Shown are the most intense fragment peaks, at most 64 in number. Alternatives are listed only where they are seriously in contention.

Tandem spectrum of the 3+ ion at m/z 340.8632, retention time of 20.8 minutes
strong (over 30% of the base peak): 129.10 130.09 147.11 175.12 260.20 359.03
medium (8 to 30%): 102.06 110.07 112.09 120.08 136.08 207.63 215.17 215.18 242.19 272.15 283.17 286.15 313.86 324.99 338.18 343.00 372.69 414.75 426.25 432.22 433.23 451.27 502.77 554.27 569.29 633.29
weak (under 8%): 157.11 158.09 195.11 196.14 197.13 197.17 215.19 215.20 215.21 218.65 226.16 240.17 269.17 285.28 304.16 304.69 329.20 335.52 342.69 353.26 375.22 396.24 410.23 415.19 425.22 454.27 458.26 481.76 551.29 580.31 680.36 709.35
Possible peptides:
* KKM(+15.99)EIDLK: 50%
* KKM(+15.99)ELDLK: 50%
Assigned peaks, taking the likeliest candidate: 102.06 [Imm-E]; 129.10 [b2(2+)]; 130.09 [y1-NH3]; 147.11 [y1]; 240.17 [b2-NH3]; 242.19 [y2-H2O]; 260.20 [y2]; 372.69 [b6-NH3(2+)]; 375.22 [y3]

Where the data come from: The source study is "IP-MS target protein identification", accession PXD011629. Monoclonal antibodies were used to immunoprecipitate their target proteins from cell culture extracts, maize or zebrafish tissue lysates. The specific bands, identified by comparison with a negative antibody control on SDS-PAGE and Western blot, were excised and analysed by LC-MS/MS to identify the antigen. Experimental condition: material: SDS-PAGE gel band of immunoprecipitate; treatment: immunoprecipitation with monoclonal antibody; extract: antibody pull-down, in-gel digest. Enzyme used for proteolysis: trypsin. Fragmentation technique: HCD.